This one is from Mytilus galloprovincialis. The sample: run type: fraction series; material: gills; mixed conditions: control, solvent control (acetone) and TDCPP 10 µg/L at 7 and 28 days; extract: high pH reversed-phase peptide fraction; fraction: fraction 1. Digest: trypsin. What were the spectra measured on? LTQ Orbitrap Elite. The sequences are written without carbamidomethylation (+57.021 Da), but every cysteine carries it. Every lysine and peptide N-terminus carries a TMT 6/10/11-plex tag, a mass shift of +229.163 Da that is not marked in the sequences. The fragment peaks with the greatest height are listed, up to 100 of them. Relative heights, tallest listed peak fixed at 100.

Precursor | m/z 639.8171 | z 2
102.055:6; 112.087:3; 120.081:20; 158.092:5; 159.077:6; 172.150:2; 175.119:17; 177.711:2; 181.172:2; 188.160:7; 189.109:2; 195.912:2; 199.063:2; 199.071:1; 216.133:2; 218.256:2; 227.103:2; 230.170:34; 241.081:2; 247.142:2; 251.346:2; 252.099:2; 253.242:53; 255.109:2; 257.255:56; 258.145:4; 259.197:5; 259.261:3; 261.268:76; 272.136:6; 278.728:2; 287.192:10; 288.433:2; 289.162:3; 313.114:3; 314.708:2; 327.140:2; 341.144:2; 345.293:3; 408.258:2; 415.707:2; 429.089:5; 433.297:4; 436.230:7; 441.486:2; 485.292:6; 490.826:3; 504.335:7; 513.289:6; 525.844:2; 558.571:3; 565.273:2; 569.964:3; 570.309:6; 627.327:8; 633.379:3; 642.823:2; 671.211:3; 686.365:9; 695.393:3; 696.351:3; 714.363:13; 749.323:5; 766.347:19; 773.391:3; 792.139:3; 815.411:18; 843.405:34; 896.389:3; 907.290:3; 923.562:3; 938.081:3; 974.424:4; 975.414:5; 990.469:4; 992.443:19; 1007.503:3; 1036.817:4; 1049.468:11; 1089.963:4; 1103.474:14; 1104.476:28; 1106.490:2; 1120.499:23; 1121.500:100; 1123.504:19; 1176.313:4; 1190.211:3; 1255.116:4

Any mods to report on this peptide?
No, none to report.

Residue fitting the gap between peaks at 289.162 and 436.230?
The spacing of 147.068 matches phenylalanine (F), whose residue mass is 147.068.

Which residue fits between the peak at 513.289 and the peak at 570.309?
gap=57.020; residue=glycine (G); residue mass=57.021

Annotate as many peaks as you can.
y1 at 175.119, y2 at 289.162, y3 at 436.230, y4 at 565.273, y7 at 766.347, y9 at 992.443, b1 at 287.192, b3 at 513.289, b4 at 570.309, b5 at 627.327, b6 at 714.363, b7 at 843.405, b8 at 990.469, y1-NH3 at 158.092, y2-NH3 at 272.136, y7-NH3 at 749.323, y9-H2O at 974.424, y9-NH3 at 975.414, b6-H2O at 696.351, a1 at 259.197, a3 at 485.292, a6 at 686.365, a7 at 815.411, int. PEGG at 341.144, Imm-E at 102.055, Imm-R-NH3 at 112.087, Imm-F at 120.081, cleaved tag at 230.170

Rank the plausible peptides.
GPEGGSEFNR
Certainty: very high

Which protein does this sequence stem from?
Syntaxin-7 (MGAL_10B058403, A0A8B6EA65), residues 22 to 31.

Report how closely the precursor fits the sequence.
Taking 639.8174 as the calculated m/z, the error equals -0.5 ppm.

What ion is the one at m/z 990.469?
mz=990.469; ion=b8; description=the first 8 residues (GPEGGSEF), charge 1+

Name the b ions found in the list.
b1, b3, b4, b5, b6, b7 and b8.